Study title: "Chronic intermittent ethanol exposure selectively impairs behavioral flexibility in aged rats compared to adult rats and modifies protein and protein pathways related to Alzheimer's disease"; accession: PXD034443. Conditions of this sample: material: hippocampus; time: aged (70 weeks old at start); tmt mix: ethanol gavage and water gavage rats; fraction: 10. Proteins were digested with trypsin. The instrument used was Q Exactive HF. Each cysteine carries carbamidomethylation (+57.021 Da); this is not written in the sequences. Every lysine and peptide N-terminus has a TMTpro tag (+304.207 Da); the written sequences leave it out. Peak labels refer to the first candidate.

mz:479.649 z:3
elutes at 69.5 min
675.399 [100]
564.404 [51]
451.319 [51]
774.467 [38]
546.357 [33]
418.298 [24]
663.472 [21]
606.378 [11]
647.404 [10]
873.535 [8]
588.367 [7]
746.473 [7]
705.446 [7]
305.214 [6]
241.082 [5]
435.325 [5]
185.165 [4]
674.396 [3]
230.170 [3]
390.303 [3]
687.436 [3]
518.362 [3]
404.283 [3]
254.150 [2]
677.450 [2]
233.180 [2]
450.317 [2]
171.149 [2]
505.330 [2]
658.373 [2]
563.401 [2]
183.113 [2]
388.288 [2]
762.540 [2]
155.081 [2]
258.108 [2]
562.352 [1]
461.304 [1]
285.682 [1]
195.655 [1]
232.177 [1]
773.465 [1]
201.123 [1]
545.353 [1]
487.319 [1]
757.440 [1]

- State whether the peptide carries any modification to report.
  No, none.

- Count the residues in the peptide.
  Length: 7 residues.

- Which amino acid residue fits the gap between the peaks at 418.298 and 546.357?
  The match is glutamine (Q): gap 128.059, residue mass 128.059.

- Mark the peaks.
  y1+ 451.319
y2+ 564.404
y3+ 663.472
y4+ 762.540
b1+ 418.298
b2+ 546.357
b3+ 675.399
b4+ 774.467
b5+ 873.535
b3-NH3+ 658.373
b4-NH3+ 757.440
a1+ 390.303
a2+ 518.362
a3+ 647.404
a4+ 746.473
internal QE 258.108
tag ion 305.214

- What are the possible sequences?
  LQEVVLK
Confidence: high, 99%